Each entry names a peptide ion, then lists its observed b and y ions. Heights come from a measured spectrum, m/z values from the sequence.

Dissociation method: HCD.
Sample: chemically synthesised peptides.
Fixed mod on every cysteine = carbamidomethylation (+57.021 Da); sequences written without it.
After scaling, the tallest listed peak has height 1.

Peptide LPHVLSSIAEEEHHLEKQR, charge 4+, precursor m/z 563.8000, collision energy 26
175.119 0.03 [y1];
211.144 0.06 [b2];
348.203 0.03 [b3];
424.255 0.03 [b8²⁺];
445.553 0.03 [y10³⁺];
447.271 0.03 [b4];
469.232 0.22 [y11³⁺];
474.262 0.08 [y7²⁺];
506.927 0.05 [y12³⁺];
535.938 0.03 [y13³⁺];
538.783 0.06 [y8²⁺];
560.355 0.03 [b5];
564.948 0.03 [y14³⁺];
602.643 0.03 [y15³⁺];
603.305 0.22 [y9²⁺];
635.666 0.03 [y16³⁺];
647.388 0.02 [b6];
667.826 0.46 [y10²⁺];
681.352 0.19 [y17³⁺];
703.345 1.00 [y11²⁺];
713.703 0.06 [y18³⁺];
734.420 0.17 [b7];
759.887 0.06 [y12²⁺];
803.403 0.03 [y13²⁺];
810.458 0.02 [y6];
846.919 0.05 [y14²⁺];
847.504 0.06 [b8];
918.541 0.03 [b9]

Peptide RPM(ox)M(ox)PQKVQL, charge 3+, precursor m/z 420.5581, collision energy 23
132.102 0.58 [y1];
201.102 0.40 [b3²⁺];
254.161 0.76 [b2];
260.160 0.09 [y2];
274.620 0.59 [b4²⁺];
356.721 0.16 [y6²⁺];
387.175 0.14 [b6²⁺];
401.197 0.75 [b3];
451.223 0.24 [b7²⁺];
487.324 0.22 [y4];
500.757 1.00 [b8²⁺];
548.232 0.44 [b4];
564.786 0.69 [b9²⁺];
712.435 0.53 [y6];
773.343 0.34 [b6];
901.438 0.07 [b7]

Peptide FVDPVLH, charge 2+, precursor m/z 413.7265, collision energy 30
156.077 0.98 [y1];
233.145 0.06 [y4²⁺];
247.144 0.42 [b2];
269.161 0.87 [y2];
362.171 0.14 [b3];
368.229 0.13 [y3];
465.282 1.00 [y4];
580.309 0.90 [y5];
679.377 0.23 [y6]

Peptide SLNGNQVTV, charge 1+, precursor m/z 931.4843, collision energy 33
201.123 0.49 [b2];
219.134 0.22 [y2];
315.166 0.64 [b3];
372.188 0.22 [b4];
486.231 0.49 [b5];
614.289 1.00 [b6];
713.358 0.47 [b7]

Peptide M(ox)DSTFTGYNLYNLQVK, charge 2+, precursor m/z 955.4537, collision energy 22
147.113 0.17 [y1];
246.181 0.24 [y2];
263.070 0.46 [b2];
350.102 0.24 [b3];
374.240 0.32 [y3];
451.149 0.21 [b4];
487.324 0.22 [y4];
598.218 0.27 [b5];
601.367 0.41 [y5];
699.265 0.27 [b6];
730.383 0.04 [y12²⁺];
756.287 0.08 [b7];
764.430 0.45 [y6];
780.906 0.03 [y13²⁺];
824.422 0.08 [y14²⁺];
877.514 0.25 [y7];
919.350 0.17 [b8];
991.557 0.62 [y8];
1033.393 0.07 [b9];
1146.477 0.17 [b10];
1154.620 0.30 [y9];
1211.642 0.98 [y10];
1309.541 0.10 [b11];
1312.690 1.00 [y11];
1423.583 0.06 [b12];
1459.758 0.44 [y12];
1536.667 0.10 [b13];
1560.806 0.21 [y13];
1647.838 0.12 [y14];
1664.726 0.05 [b14]